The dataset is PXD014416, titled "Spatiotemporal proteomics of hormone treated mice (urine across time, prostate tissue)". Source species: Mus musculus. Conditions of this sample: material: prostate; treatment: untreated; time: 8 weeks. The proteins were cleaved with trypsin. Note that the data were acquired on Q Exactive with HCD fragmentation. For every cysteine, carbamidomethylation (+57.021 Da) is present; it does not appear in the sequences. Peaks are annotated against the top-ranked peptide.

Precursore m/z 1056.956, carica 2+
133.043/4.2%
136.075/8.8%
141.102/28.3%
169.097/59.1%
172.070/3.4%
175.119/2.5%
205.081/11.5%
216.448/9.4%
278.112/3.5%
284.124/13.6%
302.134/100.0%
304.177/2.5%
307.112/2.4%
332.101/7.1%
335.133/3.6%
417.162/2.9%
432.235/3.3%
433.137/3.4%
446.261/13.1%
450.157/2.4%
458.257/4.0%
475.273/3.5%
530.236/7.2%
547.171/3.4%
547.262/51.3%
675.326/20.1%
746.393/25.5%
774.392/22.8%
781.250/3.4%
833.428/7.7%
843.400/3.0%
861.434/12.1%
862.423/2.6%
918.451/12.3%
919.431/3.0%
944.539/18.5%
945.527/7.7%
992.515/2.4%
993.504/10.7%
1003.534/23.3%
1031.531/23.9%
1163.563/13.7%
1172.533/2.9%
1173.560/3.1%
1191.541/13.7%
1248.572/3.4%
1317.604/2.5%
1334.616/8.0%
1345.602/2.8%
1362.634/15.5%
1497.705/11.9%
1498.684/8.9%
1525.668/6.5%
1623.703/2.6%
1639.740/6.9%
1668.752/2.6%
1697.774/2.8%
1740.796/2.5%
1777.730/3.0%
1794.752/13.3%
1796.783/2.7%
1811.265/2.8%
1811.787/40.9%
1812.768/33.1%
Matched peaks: imm. C(cam) 133.043, imm. Y 136.075, PA-CO internal 141.102, PA internal 169.097, GN internal 172.070, y2 205.081, NY internal 278.112, y3-H2O 284.124, y3 302.134, b2 304.177, CGN internal 332.101, GNY internal 335.133, y4 417.162, b3 432.235, b4-NH3 530.236, b4 547.262, b5 675.326, a6 746.393, b6 774.392, a7 833.428, b7-H2O 843.400, b7 861.434, b8 918.451, a9 1003.534, b9 1031.531, a10 1163.563, b10-H2O 1173.560, b10 1191.541, b11 1248.572, b12-NH3 1345.602, b12 1362.634, b13 1525.668, b14 1639.740, b16-NH3 1794.752, b16 1811.787
Proposed sequence: RFQDQVSGLCGNYNGDPAD 99%
Modified residues: only the fixed ones
Matched intensity: 77%
Cleavages seen: 16 of 18
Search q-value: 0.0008
From protein: Mucin-2 (Fcgbpl1, E9PVG8)
Protein's organism: Mus musculus
Neutral mass: 2111.897 Da